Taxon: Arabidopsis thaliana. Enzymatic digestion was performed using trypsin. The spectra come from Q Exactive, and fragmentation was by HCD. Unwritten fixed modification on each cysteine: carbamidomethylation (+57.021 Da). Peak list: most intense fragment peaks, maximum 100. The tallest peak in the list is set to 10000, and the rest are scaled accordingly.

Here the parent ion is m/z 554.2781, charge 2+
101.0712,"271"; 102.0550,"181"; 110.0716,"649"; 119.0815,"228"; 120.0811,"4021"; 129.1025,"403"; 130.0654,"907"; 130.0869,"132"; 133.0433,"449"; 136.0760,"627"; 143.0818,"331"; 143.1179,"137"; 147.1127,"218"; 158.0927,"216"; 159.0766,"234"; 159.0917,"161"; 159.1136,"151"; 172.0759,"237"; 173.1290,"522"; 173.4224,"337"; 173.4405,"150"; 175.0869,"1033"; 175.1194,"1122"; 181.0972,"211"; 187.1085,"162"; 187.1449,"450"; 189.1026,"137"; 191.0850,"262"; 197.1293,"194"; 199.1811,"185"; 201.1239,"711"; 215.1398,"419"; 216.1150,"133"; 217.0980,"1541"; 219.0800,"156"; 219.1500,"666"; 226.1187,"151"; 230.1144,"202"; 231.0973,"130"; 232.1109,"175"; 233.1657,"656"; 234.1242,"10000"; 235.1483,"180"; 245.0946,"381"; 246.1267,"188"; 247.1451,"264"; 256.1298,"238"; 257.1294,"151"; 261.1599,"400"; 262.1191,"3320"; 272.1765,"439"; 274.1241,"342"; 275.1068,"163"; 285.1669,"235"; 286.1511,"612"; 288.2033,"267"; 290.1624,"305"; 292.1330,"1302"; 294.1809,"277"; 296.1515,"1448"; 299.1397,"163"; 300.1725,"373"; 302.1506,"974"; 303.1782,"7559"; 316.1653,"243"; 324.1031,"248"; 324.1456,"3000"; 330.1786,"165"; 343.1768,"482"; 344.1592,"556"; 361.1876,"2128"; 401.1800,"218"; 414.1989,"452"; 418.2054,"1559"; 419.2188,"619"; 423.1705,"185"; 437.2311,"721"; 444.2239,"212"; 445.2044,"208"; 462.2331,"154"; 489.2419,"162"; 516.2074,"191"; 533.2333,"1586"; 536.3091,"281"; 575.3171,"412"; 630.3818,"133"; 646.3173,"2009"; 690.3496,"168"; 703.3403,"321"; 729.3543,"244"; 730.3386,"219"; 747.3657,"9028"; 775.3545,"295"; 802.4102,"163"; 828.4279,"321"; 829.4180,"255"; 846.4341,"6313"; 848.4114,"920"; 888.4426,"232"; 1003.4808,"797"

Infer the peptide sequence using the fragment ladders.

The neutral mass calculated from the precursor m/z 554.2781 and charge 2+ is 1106.542 Da.

y series read C-terminus first; origin at water plus a proton (19.018):
y1 175.1194: +156.1016 = R
y2 303.1782: +128.0588 = Q
y3 418.2054: +115.0272 = D
y4 533.2333: +115.0279 = D
y5 646.3173: +113.0840 = L/I
y6 747.3657: +101.0484 = T
y7 846.4341: +99.0684 = V
Remainder from the last y ion to MH+: 261.11 = a gap that may be F + N (this step gives no order)

b ions in order from the N-terminus, measured from a proton (1.007):
b2 262.1191: +261.1118 = a gap that may be F + N (this step gives no order)
b3 361.1876: +99.0685 = V
b4 462.2331: +101.0455 = T
b5 575.3171: +113.0840 = L/I
b6 690.3496: +115.0325 = D
MH+ - H2O - last b ion: 399.19 = an open gap

Result: [261.1118 Da]VTLDDQR, incomplete where a mass is shown. I and L are not distinguished.

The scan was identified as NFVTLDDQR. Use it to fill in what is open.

261.1118 Da is NF, whose residues add up to 261.111.
Peptide mass: 1106.536 Da (calculated).

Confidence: secure
Peak labels:
a2 234.1242
y6 747.3657
y2 303.1782
y7 846.4341
imm. F 120.0811
b2 262.1191
b3 361.1876
y5 646.3173
y4 533.2333
y3 418.2054
y1 175.1194
int VT 201.1239
int FV-CO 219.1500
y2-NH3 286.1511
b3-NH3 344.1592
int VT-CO 173.1290
b3-H2O 343.1768
int TL-CO 187.1449
int TL 215.1398
b5 575.3171
b2-NH3 245.0946
y7-H2O 828.4279
imm. Q 101.0712
int FV 247.1451
y6-H2O 729.3543
y2-H2O 285.1669
y6-NH3 730.3386
y3-NH3 401.1800
y1-NH3 158.0927
b4-H2O 444.2239
b4-NH3 445.2044
int TL-H2O 197.1293
y4-NH3 516.2074
b6 690.3496
b4 462.2331